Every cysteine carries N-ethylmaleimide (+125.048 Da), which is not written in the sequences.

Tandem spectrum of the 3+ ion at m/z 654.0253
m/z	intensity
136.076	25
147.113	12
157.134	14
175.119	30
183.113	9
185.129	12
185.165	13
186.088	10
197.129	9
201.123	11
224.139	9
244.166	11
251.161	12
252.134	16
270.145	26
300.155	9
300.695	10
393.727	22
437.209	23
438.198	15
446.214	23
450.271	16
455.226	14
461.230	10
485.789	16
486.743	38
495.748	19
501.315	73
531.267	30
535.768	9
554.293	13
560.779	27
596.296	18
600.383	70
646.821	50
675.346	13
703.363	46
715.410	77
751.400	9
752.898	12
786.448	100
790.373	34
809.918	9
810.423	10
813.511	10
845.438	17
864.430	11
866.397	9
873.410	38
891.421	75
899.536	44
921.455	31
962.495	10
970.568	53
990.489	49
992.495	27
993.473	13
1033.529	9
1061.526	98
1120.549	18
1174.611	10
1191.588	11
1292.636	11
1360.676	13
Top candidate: RFELEDTVAIADVPTKR, very likely
Formula: C86H142N24O28
Precursor mass error: +5.9 ppm
Bond coverage: 10 of 16
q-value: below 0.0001
Source protein: Zinc finger protein swm (swm, Q9VIV2)
Location: 524-540
Species: Drosophila melanogaster
Residues the ladder does not order: R1-E5, P14-K16
Fragment ions:
157.134	internal AI-CO
175.119	y1
183.113	internal TV-H2O
185.129	internal AI
197.129	internal VP
201.123	internal TV
251.161	y4(2+)
300.155	internal IAD
300.695	y5(2+)
393.727	y7(2+)
437.209	b7-H2O(2+)
446.214	b7(2+)
450.271	y8(2+)
485.789	y9(2+)
486.743	b8-H2O(2+)
495.748	b8(2+)
501.315	y4
531.267	b9(2+)
600.383	y5
675.346	b5
715.410	y6
786.448	y7
790.373	b6
873.410	b7-H2O
891.421	b7
899.536	y8
962.495	a8
970.568	y9
990.489	b8
1033.529	a9
1061.526	b9
1174.611	b10
1360.676	b12

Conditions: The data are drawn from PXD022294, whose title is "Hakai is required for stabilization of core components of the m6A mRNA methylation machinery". Derived from Drosophila melanogaster. The enzyme used for digestion was trypsin. Spectra were acquired by HCD fragmentation; the instrument was Q Exactive Plus.